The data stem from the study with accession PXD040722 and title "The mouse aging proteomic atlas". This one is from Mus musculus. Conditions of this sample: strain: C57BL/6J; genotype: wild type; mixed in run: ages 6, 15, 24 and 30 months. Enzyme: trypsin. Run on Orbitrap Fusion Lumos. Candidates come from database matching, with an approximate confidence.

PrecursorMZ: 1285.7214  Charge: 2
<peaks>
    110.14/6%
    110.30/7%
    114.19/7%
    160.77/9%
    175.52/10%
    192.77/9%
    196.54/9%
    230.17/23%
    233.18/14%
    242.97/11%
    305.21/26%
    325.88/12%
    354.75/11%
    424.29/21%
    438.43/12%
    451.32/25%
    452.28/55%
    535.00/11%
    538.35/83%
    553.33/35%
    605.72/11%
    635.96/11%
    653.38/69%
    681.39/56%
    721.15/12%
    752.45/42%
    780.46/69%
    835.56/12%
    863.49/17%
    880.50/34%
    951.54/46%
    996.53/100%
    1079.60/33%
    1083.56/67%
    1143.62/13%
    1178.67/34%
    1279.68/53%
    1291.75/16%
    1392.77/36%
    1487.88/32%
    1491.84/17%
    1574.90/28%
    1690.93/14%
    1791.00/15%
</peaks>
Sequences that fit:
1. (tmtpro)-FTQVTDSPVLVQAQVN(deam)SK(tmtpro)	0.99
Elemental formula: C102[13C]14H190N24[15N]4O36
Matched intensity: 83%
Backbone bonds with an ion: 15 of 17
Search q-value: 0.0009
Taxon: Mus musculus
Measured neutral mass: 2569.428 Da
Fragment matches: 305.21 = intact tag, 424.29 = a1, 451.32 = y1, 452.28 = b1, 538.35 = y2, 553.33 = b2, 653.38 = y3, 681.39 = b3, 752.45 = y4, 780.46 = b4, 863.49 = b5-H2O, 880.50 = y5, 951.54 = y6, 996.53 = b6, 1079.60 = y7, 1083.56 = b7, 1178.67 = y8, 1279.68 = b9, 1291.75 = y9, 1392.77 = b10, 1487.88 = y11, 1491.84 = b11, 1574.90 = y12, 1690.93 = b13, 1791.00 = y14